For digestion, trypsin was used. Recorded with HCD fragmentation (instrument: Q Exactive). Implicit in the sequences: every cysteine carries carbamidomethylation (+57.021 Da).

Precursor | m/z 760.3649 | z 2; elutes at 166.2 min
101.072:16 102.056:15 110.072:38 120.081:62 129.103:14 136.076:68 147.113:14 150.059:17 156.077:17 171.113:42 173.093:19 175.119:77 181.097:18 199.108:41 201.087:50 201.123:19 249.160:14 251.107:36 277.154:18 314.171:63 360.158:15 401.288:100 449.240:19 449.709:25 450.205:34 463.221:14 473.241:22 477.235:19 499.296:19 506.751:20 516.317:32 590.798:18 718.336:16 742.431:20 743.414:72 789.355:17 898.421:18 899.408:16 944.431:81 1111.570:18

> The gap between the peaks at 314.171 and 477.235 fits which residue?
The two peaks differ by 163.064; this matches tyrosine (Y), residue mass 163.063.

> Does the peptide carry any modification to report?
No modification to report.

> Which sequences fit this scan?
1. AEIYVPELGMNFH [confident]

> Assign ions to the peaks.
E immonium (102.056); H immonium (110.072); F immonium (120.081); Y immonium (136.076); y1 (156.077); a2 (173.093); b2 (201.087); b3 (314.171); a4 (449.240); b4 (477.235); y6 (718.336); y8 (944.431)

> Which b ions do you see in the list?
b2, b3 and b4.

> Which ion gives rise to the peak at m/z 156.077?
At m/z 156.077: y1, corresponding to the last residue (H), charge 1+.

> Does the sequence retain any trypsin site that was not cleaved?
No missed sites.

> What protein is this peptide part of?
Midasin (MDN1, A0A8V0XG49, Gallus gallus), residues 1836 to 1848.